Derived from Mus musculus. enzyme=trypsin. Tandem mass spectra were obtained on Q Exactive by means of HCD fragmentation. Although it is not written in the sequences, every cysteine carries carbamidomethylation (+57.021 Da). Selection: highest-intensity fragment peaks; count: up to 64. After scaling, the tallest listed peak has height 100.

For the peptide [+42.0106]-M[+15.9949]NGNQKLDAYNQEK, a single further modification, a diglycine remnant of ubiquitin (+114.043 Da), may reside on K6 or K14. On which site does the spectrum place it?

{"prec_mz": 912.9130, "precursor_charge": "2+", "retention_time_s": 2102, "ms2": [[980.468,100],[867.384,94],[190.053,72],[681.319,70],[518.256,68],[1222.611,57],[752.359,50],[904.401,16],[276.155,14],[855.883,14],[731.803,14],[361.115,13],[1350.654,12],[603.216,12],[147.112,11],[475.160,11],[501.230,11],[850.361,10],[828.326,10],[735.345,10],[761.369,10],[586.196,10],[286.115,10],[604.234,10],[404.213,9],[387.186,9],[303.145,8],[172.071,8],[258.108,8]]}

Site: K6. Peptide: [+42.0106]-M[+15.9949]NGNQK[+114.0429]LDAYNQEK. Putting the modification on K6 matches y5 at 681.319, y7 at 867.384 and y8 at 980.468; putting it on K14 does not.

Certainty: near certain
Matched peaks: 147.112 is y1; 276.155 is y2; 404.213 is y3; 518.256 is y4; 681.319 is y5; 752.359 is y6; 867.384 is y7; 980.468 is y8; 1222.611 is y9; 1350.654 is y10; 761.369 is y12^2+; 190.053 is b1; 361.115 is b3; 475.160 is b4; 603.216 is b5; 387.186 is y3-NH3; 501.230 is y4-NH3; 850.361 is y7-NH3; 586.196 is b5-NH3; 828.326 is b6-NH3; 904.401 is parent-NH3^2+; 172.071 is internal NG; 258.108 is internal QE; 286.115 is internal NGN